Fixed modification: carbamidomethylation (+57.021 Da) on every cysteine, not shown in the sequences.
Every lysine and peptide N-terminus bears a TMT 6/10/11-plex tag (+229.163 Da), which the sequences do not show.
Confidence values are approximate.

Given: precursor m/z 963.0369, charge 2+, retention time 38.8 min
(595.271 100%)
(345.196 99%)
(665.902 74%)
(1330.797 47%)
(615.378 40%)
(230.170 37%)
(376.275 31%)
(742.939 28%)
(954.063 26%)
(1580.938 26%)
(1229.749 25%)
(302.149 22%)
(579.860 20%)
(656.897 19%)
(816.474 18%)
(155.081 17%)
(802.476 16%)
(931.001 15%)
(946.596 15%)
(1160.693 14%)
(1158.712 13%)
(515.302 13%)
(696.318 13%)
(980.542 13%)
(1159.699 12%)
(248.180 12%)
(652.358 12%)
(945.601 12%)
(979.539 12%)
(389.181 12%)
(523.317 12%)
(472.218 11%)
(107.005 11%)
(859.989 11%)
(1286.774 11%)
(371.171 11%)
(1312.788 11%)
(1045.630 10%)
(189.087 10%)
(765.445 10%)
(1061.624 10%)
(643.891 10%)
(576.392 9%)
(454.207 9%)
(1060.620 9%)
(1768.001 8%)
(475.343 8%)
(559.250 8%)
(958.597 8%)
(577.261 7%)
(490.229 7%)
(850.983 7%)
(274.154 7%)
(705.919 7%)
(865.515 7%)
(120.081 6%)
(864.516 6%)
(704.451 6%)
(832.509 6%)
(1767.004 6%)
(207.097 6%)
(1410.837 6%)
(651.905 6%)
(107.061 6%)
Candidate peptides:
1. EKEISIATPGFSTS (very high, 99%)
Modifications: only the fixed ones
Molecular formula: C80[13C]8H143N17[15N]2O28
Share of listed intensity explained: 51%
Backbone bonds with an ion: 8 of 13
Protein: Tripartite tricarboxylate transporter substrate binding protein (DQK91_02585, A0A6P1ZQS4)
Protein positions: 147-160
Protein's organism: Oceanidesulfovibrio marinus
Precursor neutral mass: 1924.059 Da
Peptide ends: one end was not made by the enzyme
Fragment assignments: 120.081 = immonium F, 155.081 = int(PG), 189.087 = y2-H2O, 207.097 = y2, 230.170 = intact tag, 302.149 = int(PGF), 389.181 = int(PGFS), 490.229 = int(PGFST), 577.261 = y6-H2O, 595.271 = y6, 615.378 = b7^2+, 656.897 = b8-H2O^2+, 665.902 = b8^2+, 696.318 = y7, 705.919 = b9-NH3^2+, 742.939 = b10^2+, 816.474 = b11^2+, 850.983 = b12-H2O^2+, 859.989 = b12^2+, 958.597 = b4, 1045.630 = b5, 1158.712 = b6, 1229.749 = b7, 1312.788 = b8-H2O, 1330.797 = b8

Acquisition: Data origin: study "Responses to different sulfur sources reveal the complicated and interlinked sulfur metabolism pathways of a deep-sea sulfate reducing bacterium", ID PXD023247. Sample source (organism): Oceanidesulfovibrio marinus. The sample: run type: fraction series; strain: CS1; material: cells. Protease for the digest: trypsin. Recorded with HCD fragmentation (instrument: Q Exactive Plus).